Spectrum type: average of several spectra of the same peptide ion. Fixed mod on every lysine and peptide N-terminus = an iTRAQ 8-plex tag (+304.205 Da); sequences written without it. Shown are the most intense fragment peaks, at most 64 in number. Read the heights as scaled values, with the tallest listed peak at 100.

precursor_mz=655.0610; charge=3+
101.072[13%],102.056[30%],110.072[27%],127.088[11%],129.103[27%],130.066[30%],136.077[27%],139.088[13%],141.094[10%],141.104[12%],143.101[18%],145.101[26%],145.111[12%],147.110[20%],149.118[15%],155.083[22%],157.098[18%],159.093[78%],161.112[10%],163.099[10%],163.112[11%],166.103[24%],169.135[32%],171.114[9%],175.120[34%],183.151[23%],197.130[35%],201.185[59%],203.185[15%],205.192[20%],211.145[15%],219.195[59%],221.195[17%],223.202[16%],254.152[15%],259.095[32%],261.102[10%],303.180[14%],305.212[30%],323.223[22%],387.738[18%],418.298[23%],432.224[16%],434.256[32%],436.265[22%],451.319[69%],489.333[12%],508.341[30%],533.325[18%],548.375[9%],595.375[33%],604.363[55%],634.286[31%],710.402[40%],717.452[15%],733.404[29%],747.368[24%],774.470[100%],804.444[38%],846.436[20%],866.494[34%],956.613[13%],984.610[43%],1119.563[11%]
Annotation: 305.212 [whole tag] | 418.298 [b1] | 451.319 [y1] | 489.333 [b2] | 508.341 [y2] | 595.375 [y3] | 604.363 [b3] | 710.402 [y4] | 717.452 [b4] | 774.470 [b5] | 866.494 [y6] | 956.613 [a7] | 984.610 [b7]
Call: LADLGPLIGVDSGK
Chance of being right: 99%
Modifications: only the fixed ones; Order not fixed by the main ion series: P6-L7, G9-V10

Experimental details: Sample: Escherichia coli. These are HCD spectra.